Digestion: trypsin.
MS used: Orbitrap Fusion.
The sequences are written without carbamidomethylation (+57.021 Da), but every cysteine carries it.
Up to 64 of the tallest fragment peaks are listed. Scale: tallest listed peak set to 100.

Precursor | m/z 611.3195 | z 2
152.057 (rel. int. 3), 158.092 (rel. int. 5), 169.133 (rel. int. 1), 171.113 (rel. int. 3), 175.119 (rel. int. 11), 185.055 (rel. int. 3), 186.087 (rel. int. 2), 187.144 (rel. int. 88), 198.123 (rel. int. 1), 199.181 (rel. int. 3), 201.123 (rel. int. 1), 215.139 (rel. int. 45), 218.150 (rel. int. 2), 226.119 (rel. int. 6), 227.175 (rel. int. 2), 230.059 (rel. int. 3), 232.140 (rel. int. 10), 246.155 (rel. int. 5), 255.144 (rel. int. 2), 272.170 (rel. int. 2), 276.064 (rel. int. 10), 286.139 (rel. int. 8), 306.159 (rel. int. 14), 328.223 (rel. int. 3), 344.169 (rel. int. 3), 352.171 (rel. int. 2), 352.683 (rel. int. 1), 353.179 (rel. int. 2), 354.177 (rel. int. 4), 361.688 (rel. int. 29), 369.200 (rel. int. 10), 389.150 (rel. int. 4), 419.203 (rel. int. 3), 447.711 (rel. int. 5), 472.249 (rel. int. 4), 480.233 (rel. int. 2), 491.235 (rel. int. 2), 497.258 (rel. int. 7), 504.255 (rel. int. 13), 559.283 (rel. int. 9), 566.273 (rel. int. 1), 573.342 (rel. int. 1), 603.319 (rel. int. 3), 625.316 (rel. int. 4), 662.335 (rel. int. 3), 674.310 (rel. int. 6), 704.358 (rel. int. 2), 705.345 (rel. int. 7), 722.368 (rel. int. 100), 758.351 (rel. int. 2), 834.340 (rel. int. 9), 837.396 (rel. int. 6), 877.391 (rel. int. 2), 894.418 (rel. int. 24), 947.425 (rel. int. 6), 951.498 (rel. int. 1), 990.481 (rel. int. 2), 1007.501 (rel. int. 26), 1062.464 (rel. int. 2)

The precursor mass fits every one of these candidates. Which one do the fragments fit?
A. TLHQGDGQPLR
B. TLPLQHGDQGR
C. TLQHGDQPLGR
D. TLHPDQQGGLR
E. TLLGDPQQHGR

Best fit: E
Series b and y, matched ions: 6 for A, 6 for B, 6 for C, 4 for D and 15 for E.

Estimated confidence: 0.99
Ions assigned: 175.119 = y1 +R, 232.140 = y2 +G, 369.200 = y3 +H, 497.258 = y4 +Q, 625.316 = y5 +Q, 722.368 = y6 +P, 361.688 = y6(2+), 837.396 = y7 +D, 419.203 = y7(2+), 894.418 = y8 +G, 447.711 = y8(2+), 1007.501 = y9 +L, 504.255 = y9(2+), 215.139 = b2 +TL, 328.223 = b3 +L, 158.092 = y1-NH3, 352.171 = y3-NH3, 480.233 = y4-NH3, 705.345 = y6-NH3, 877.391 = y8-NH3, 187.144 = a2, 171.113 = internal-LG, 198.123 = internal-PQ-CO, 199.181 = internal-LL-CO, 226.119 = internal-PQ, 227.175 = internal-LL, 286.139 = internal-LGD, 354.177 = internal-PQQ, 491.235 = internal-PQQH